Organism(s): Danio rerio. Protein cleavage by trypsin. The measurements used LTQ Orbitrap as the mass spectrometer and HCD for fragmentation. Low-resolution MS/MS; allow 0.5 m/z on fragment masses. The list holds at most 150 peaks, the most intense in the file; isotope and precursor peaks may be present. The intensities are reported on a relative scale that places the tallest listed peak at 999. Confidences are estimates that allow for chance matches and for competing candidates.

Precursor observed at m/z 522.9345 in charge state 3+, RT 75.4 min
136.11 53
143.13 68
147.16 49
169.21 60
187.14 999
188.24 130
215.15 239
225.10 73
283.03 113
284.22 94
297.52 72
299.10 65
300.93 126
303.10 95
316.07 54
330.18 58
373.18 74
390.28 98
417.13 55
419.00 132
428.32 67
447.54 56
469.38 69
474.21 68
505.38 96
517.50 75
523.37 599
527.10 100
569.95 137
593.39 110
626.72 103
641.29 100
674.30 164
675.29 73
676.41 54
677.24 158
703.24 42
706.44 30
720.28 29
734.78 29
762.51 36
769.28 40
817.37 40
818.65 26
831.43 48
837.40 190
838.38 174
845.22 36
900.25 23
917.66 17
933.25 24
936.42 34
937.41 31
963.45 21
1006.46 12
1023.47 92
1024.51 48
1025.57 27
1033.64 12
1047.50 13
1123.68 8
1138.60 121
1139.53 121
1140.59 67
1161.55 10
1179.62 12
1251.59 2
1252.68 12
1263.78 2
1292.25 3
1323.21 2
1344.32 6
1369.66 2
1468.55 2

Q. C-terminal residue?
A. R, arginine.

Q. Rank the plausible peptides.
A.
1. TITLDSVYFHAGSR [secure]

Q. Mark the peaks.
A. 390.28 y4 | 527.10 y5 | 674.30 y6 | 837.40 y7 | 419.00 y7^2+ | 936.42 y8 | 1023.47 y9 | 1138.60 y10 | 569.95 y10^2+ | 1251.59 y11 | 626.72 y11^2+ | 677.24 y12^2+ | 215.15 b2 | 373.18 y4-NH3 | 187.14 a2 | 136.11 Imm-Y | 675.29 y6 isotope | 1024.51 y9 isotope

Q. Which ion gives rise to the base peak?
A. The ion at m/z 187.14 is a2, corresponding to the first 2 residues (TI), charge 1+, minus CO.

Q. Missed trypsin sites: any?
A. Missed cleavages: none.

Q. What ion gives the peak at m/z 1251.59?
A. m/z 1251.59 is assigned as y11, that is, the last 11 residues (LDSVYFHAGSR), charge 1+.

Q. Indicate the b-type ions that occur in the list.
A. b2.